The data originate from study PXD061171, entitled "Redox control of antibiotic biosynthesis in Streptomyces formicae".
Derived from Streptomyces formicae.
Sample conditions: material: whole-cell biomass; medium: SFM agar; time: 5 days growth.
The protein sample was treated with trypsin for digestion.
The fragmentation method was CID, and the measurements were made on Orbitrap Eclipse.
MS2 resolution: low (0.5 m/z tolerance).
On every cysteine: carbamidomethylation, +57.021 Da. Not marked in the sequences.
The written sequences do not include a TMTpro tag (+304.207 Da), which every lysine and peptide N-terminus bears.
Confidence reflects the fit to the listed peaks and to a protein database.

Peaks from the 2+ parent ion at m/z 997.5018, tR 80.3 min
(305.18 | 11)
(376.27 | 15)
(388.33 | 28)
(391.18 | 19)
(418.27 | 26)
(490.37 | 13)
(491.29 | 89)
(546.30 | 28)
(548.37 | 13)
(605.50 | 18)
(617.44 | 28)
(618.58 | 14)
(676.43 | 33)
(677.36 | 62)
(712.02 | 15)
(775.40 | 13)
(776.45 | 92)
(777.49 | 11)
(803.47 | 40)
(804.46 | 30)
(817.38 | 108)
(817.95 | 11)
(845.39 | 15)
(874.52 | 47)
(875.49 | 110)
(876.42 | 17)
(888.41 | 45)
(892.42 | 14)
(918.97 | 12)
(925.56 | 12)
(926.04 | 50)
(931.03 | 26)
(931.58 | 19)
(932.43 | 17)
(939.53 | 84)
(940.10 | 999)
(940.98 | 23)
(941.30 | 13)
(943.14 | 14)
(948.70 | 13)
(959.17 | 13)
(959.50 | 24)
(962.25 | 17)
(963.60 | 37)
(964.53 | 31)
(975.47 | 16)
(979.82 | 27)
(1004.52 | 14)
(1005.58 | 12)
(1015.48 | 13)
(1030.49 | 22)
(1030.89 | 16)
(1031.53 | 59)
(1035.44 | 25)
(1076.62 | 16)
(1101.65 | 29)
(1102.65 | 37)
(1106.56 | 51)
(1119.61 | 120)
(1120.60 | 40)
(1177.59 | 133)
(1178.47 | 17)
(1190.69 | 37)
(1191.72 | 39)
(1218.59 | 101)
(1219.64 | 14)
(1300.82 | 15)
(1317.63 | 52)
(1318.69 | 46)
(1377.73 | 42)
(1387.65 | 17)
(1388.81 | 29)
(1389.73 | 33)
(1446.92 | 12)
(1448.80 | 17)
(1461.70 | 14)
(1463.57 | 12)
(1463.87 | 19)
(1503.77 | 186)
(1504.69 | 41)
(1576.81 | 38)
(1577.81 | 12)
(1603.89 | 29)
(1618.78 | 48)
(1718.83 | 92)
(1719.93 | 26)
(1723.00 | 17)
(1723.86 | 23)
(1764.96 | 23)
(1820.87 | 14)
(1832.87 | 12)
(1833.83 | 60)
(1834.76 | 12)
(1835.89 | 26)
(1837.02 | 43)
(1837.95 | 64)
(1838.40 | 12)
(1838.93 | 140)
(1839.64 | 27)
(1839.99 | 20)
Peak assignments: 391.18 -> y3 +DTR, 817.38 -> y7, 888.41 -> y8 +A, 959.50 -> y9 +A, 1119.61 -> y10 +C, 1218.59 -> y11 +V, 1317.63 -> y12 +V, 1503.77 -> y13 +W, 1618.78 -> y14 +D, 491.29 -> b2 +AD, 677.36 -> b3 +W, 776.45 -> b4 +V, 875.49 -> b5 +V, 1035.44 -> b6 +C, 1106.56 -> b7 +A, 1177.59 -> b8 +A, 1603.89 -> b12, 1718.83 -> b13 +D, 1101.65 -> y10-H2O, 777.49 -> b4 M+1, 876.42 -> b5 M+1, 1120.60 -> y10 M+1, 1178.47 -> b8 M+1, 1219.64 -> y11 M+1, 1318.69 -> y12 M+1, 1504.69 -> y13 M+1, 1719.93 -> b13 M+1
Sequence: ADWVVCAAPLTDDTR (99%)
Modified residues: only the fixed ones; Calculated mass: 1992.9900 Da; Mass error: -0.5 ppm; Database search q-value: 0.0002; Species: Streptomyces formicae; Neutral mass: 1992.989 Da